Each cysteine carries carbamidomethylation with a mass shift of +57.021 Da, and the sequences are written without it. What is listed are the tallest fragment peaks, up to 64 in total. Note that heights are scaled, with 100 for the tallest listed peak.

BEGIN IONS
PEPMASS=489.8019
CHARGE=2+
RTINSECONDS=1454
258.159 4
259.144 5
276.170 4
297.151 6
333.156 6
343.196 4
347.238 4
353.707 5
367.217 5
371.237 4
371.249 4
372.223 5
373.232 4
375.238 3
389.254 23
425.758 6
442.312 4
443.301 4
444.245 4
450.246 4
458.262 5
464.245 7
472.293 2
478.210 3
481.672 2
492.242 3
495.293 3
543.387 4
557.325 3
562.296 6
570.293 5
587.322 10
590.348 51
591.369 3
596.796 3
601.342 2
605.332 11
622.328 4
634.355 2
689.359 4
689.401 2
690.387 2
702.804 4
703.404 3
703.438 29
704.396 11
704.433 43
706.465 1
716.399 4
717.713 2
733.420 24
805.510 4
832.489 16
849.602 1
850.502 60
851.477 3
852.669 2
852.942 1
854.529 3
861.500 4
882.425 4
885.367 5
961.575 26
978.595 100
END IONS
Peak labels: 590.35 y(6), 703.44 y(7) +I, 850.50 y(8) +F, 425.76 y(8) 2+, 276.17 b(2) +KF, 389.25 b(3) +I, 634.36 b(6) +TSG, 733.42 b(7) +V, 367.22 b(7) 2+, 832.49 b(8) +V, 258.16 b(2)-H2O, 259.14 b(2)-NH3, 371.25 b(3)-H2O, 372.22 b(3)-NH3, 472.29 b(4)-H2O, 716.40 b(7)-NH3, 978.60 precursor, 343.20 int SGVV
Shortlist:
1) KFITSGVVK [secure]
Modifications: none | Formula: C46H79N11O12 | Calculated monoisotopic mass: 977.5910 Da | Error: -1.8 ppm | Backbone bonds with an ion: 6 of 8 | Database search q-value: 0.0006

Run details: In terms of species, the sample is from Flavobacterium johnsoniae. The protease used was trypsin. Data were collected on timsTOF Pro.